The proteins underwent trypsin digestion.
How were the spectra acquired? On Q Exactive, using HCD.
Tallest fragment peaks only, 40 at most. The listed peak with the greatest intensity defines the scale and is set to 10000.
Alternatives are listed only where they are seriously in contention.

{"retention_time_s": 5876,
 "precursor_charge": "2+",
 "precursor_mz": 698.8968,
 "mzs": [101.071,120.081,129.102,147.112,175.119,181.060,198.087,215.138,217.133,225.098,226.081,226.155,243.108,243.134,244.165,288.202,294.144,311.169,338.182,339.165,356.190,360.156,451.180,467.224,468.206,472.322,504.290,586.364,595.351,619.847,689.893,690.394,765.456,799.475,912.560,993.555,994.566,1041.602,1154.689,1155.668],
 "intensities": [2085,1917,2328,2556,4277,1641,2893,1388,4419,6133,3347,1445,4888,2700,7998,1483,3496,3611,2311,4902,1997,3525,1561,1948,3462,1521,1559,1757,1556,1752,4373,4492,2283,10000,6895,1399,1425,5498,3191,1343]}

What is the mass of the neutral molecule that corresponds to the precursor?
From (m/z − 1.00728) × 2 we get 1395.779 Da.

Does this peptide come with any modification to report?
The answer is no.

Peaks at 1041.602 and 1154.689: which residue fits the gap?
Taking the difference yields 113.087, in agreement with leucine or isoleucine (L/I), residue mass 113.084.

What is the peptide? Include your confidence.
  QNLELVNNALLR (near certain, 99%)

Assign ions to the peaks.
- 799.475: y7
- 912.560: y8
- 225.098: b2-H2O
- 1041.602: y9
- 339.165: b3-NH3
- 243.108: b2
- 690.394: precursor-H2O^2 isotope
- 689.893: precursor-H2O^2
- 175.119: y1
- 468.206: b4-NH3
- 226.081: b2-NH3
- 1154.689: y10
- 243.134: int LE
- 338.182: b3-H2O
- 101.071: a1
- 356.190: b3
- 467.224: b4-H2O
- 586.364: y5
- 472.322: y4
- 288.202: y2
- 215.138: int LE-CO

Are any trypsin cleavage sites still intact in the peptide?
None.